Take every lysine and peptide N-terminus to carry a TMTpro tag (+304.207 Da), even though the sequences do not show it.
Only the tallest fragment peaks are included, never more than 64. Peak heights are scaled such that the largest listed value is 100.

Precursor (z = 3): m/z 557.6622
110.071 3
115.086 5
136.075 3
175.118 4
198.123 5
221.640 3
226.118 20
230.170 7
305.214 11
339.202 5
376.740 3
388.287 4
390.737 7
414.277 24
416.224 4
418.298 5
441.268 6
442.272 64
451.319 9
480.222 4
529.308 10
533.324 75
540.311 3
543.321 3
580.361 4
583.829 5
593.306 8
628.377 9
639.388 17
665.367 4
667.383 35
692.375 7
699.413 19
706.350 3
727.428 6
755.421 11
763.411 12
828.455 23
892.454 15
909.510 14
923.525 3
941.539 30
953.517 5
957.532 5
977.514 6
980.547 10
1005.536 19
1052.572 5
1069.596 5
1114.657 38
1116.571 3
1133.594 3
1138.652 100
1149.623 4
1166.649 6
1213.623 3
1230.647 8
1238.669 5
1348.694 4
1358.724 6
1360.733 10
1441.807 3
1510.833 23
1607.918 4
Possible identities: {"LDPTGRFEK": "secure"}
Elemental formula: C63[13C]14H125N15[15N]4O21
Precursor mass error: -0.0 ppm
Explained intensity: 35%
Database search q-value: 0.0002
Protein's organism: Mus musculus
Neutral mass: 1669.965 Da
Assigned peaks:
110.071 3 ?
115.086 5 ?
136.075 3 ?
175.118 4 ?
198.123 5 ?
221.640 3 ?
226.118 20 ?
230.170 7 ?
305.214 11 cleaved tag
339.202 5 ?
376.740 3 ?
388.287 4 ?
390.737 7 ?
414.277 24 ?
416.224 4 ?
418.298 5 b1+
441.268 6 ?
442.272 64 y4++
451.319 9 y1+
480.222 4 ?
529.308 10 ?
533.324 75 b2+
540.311 3 ?
543.321 3 ?
580.361 4 y2+
583.829 5 ?
593.306 8 ?
628.377 9 ?
639.388 17 ?
665.367 4 ?
667.383 35 ?
692.375 7 ?
699.413 19 ?
706.350 3 ?
727.428 6 y3+
755.421 11 ?
763.411 12 ?
828.455 23 ?
892.454 15 ?
909.510 14 ?
923.525 3 y5-NH3+
941.539 30 ?
953.517 5 ?
957.532 5 ?
977.514 6 ?
980.547 10 ?
1005.536 19 ?
1052.572 5 ?
1069.596 5 ?
1114.657 38 ?
1116.571 3 ?
1133.594 3 ?
1138.652 100 y7+
1149.623 4 ?
1166.649 6 ?
1213.623 3 ?
1230.647 8 ?
1238.669 5 ?
1348.694 4 ?
1358.724 6 ?
1360.733 10 ?
1441.807 3 ?
1510.833 23 ?
1607.918 4 ?

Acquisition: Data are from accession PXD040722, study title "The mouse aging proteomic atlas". The sample was obtained from Mus musculus. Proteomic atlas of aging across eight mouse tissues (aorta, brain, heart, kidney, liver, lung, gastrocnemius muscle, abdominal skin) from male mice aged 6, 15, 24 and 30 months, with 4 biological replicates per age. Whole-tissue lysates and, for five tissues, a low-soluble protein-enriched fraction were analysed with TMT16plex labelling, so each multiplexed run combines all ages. Digestion enzyme: trypsin. Mass spectrometer used: Orbitrap Fusion Lumos.